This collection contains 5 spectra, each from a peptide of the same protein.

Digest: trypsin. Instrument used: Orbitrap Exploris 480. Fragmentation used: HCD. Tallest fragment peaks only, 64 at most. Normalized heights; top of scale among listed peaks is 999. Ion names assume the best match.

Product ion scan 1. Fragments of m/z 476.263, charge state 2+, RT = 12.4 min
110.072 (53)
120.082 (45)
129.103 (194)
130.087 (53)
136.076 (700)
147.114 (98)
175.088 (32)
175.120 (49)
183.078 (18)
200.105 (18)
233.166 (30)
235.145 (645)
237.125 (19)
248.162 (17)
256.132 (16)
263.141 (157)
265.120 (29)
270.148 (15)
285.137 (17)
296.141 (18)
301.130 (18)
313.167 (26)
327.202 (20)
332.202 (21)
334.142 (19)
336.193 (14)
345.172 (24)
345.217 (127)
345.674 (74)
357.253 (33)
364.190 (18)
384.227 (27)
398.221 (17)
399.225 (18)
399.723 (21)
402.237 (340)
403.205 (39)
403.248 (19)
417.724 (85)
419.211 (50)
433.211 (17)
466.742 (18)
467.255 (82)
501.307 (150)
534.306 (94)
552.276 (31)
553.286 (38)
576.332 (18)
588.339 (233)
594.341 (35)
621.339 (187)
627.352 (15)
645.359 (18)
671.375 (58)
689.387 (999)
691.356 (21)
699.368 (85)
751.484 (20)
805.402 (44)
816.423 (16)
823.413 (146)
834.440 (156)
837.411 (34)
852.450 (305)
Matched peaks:
y1: 147.114
y2: 248.162
y3: 345.217
y4: 402.237
y5: 501.307
y6: 588.339
y7: 689.387
y8: 852.450
b2: 263.141
b3: 364.190
y1-H2O: 129.103
y1-NH3: 130.087
y3-H2O: 327.202
y4-H2O: 384.227
y7-H2O: 671.375
y8-H2O: 834.440
y8-H2O++: 417.724
b4-H2O: 433.211
a2: 235.145
a3: 336.193
parent-H2O++: 467.255
internal YT-CO: 237.125
internal GPT: 256.132
internal YT: 265.120
imm. Y: 136.076
Peptide call: VYTSVGPTK
Probability correct: 0.99

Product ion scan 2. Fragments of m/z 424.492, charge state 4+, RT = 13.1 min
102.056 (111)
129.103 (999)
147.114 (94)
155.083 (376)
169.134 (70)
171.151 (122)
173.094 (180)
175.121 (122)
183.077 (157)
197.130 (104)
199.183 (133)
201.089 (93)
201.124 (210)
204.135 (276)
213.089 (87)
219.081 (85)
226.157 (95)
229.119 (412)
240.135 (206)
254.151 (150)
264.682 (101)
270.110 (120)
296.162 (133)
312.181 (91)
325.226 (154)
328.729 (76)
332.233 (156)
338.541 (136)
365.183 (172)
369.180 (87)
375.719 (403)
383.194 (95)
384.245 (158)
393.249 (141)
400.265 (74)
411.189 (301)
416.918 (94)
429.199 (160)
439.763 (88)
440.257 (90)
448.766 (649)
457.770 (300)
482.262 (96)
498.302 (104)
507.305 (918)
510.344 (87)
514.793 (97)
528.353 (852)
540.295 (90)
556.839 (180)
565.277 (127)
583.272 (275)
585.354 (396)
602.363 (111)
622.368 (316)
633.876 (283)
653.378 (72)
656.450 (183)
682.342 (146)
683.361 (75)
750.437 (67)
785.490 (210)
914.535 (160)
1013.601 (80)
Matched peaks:
y1: 147.114
y2: 204.135
y3: 332.233
y5: 528.353
y5++: 264.682
y6: 656.450
y6++: 328.729
y7: 785.490
y7++: 393.249
y8: 914.535
y8++: 457.770
y9: 1013.601
y9++: 507.305
y9+++: 338.541
y10++: 556.839
y11++: 585.354
y12++: 633.876
b2: 201.089
b4: 429.199
b6: 583.272
b7: 682.342
y1-H2O: 129.103
y7-H2O++: 384.245
y8-H2O++: 448.766
y9-H2O++: 498.302
b2-H2O: 183.077
b3-H2O: 296.162
b4-H2O: 411.189
a1: 102.056
a2: 173.094
internal PG: 155.083
internal PV-CO: 169.134
internal PV: 197.130
internal LD-CO: 201.124
internal DP: 213.089
internal KP: 226.157
internal LD: 229.119
internal PGV: 254.151
internal DPG: 270.110
internal KPV: 325.226
internal DPGV: 369.180
internal LDPG: 383.194
internal PGVVE: 482.262
Peptide call: EALDPGVVEEKPVKGK
Probability correct: 0.99

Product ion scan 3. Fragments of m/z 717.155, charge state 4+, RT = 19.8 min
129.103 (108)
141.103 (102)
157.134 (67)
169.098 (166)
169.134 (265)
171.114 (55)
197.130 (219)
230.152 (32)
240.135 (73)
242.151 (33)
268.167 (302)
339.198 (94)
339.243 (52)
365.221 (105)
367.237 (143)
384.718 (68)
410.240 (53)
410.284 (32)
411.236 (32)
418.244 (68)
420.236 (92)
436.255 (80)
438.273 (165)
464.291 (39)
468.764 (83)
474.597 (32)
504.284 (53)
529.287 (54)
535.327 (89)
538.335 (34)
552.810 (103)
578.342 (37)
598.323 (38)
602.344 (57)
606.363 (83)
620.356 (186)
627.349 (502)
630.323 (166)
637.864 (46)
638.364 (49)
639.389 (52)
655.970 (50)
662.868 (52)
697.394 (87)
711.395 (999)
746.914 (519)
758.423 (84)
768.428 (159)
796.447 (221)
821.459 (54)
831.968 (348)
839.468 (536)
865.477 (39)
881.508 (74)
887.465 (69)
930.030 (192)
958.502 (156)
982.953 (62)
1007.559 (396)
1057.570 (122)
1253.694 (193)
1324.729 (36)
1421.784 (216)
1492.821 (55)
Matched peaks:
y4: 418.244
y6: 630.323
y7: 758.423
y8: 887.465
y9: 958.502
y10: 1057.570
y10++: 529.287
y12: 1253.694
y12++: 627.349
y13: 1324.729
y13++: 662.868
y14: 1421.784
y14++: 711.395
y14+++: 474.597
y15: 1492.821
y15++: 746.914
y16++: 796.447
y17++: 831.968
y18++: 881.508
y19++: 930.030
y19+++: 620.356
b6: 598.323
b7: 697.394
b8: 768.428
b8++: 384.718
b9: 839.468
b9++: 420.236
b10++: 468.764
b11: 1007.559
b11++: 504.284
b12++: 552.810
b13++: 602.344
b14++: 637.864
b9-H2O: 821.459
b9-H2O++: 411.236
internal PA-CO: 141.103
internal PA: 169.098
internal PV-CO: 169.134
internal AV: 171.114
internal PV: 197.130
internal TK: 230.152
internal AAP: 240.135
internal AVA: 242.151
internal PAV: 268.167
internal PAPV: 365.221
internal PVAV: 367.237
internal PAVAA: 410.240
internal PAPVA: 436.255
internal PVAVA: 438.273
internal PAPVV: 464.291
internal PAPVAV: 535.327
b14++ isotope: 638.364
Peptide call: AETKPAVAAPAPVAVAPAPVVAEKPDATAR
Probability correct: 0.99

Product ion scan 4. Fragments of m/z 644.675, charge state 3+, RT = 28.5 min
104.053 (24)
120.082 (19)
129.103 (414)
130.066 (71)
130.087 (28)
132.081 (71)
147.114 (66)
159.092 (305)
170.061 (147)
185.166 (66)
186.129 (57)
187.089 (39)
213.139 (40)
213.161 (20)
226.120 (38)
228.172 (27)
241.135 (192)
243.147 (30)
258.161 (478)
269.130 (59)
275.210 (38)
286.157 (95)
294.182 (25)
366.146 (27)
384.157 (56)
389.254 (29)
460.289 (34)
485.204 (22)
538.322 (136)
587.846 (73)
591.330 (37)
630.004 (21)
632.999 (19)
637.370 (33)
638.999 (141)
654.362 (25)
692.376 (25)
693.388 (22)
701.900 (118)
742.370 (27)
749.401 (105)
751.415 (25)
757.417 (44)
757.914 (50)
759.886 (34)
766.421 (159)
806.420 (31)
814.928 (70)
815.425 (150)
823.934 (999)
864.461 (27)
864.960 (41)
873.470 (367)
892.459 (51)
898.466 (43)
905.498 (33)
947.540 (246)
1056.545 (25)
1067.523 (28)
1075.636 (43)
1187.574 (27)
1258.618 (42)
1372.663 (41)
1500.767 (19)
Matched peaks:
y1: 147.114
y2: 275.210
y3: 389.254
y4: 460.289
y5: 591.330
y6: 692.376
y7: 749.401
y9: 905.498
y11++: 587.846
y13++: 701.900
y14++: 766.421
y15++: 823.934
y16++: 873.470
b2: 286.157
y1-H2O: 129.103
y1-NH3: 130.087
y13-NH3++: 693.388
y14-H2O++: 757.417
y14-NH3++: 757.914
y15-H2O++: 814.928
y15-NH3++: 815.425
y16-H2O++: 864.461
y16-NH3++: 864.960
b9-NH3: 1067.523
a2: 258.161
parent-NH3+++: 638.999
internal NK: 243.147
imm. M: 104.053
imm. W: 159.092
Peptide call: WVDELDRLGVGTMANKK
Probability correct: 0.99
Probably mixed in: IVKPVNPFVFK (2+, m/z 644.40): b2 213.161, y2 294.182, y5 637.370, y6 751.415, y8 947.540, y9 1075.636

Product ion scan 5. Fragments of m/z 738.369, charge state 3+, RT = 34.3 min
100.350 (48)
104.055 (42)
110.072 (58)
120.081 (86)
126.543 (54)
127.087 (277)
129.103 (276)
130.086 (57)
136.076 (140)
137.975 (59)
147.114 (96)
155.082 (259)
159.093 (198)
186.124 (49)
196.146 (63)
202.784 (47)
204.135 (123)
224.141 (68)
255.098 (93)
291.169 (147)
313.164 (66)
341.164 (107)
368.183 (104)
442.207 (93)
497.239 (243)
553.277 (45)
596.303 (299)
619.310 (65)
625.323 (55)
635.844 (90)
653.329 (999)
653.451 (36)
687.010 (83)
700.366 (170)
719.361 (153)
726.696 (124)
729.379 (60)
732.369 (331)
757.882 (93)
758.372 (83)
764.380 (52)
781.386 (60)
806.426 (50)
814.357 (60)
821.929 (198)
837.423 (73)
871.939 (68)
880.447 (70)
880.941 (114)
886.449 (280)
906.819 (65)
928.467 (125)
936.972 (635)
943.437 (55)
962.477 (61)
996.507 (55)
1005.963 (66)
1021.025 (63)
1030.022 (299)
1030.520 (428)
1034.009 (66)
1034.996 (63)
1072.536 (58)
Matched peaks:
y1: 147.114
y2: 204.135
y3: 291.169
y11++: 635.844
y12++: 700.366
y13++: 757.882
y14++: 821.929
y15++: 886.449
y16++: 936.972
y17++: 1030.022
y17+++: 687.010
y18+++: 719.361
b2: 155.082
b3: 341.164
b4: 442.207
b15++: 880.447
b18++: 1034.009
y1-H2O: 129.103
y1-NH3: 130.086
y2-H2O: 186.124
y16-NH3++: 928.467
y17-H2O++: 1021.025
b15-NH3++: 871.939
a2: 127.087
a3: 313.164
parent-H2O+++: 732.369
imm. F: 120.081
imm. Y: 136.076
imm. W: 159.093
b15++ isotope: 880.941
y17++ isotope: 1030.520
Peptide call: GPWTEKDEAIREIFSYSGK
Probability correct: 0.99

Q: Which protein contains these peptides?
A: Peptidoglycan-binding protein (C3Y92_01595, A0A4P6HG23, Solidesulfovibrio carbinolicus).

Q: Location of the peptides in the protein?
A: AETKPAVAAPAPVAVAPAPVVAEKPDATAR (106-135), EALDPGVVEEKPVKGK (141-156), WVDELDRLGVGTMANKK (209-225), VYTSVGPTK (269-277), GPWTEKDEAIREIFSYSGK (283-301).

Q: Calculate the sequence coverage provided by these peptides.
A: Coverage by residue: 91 of 306 (30%).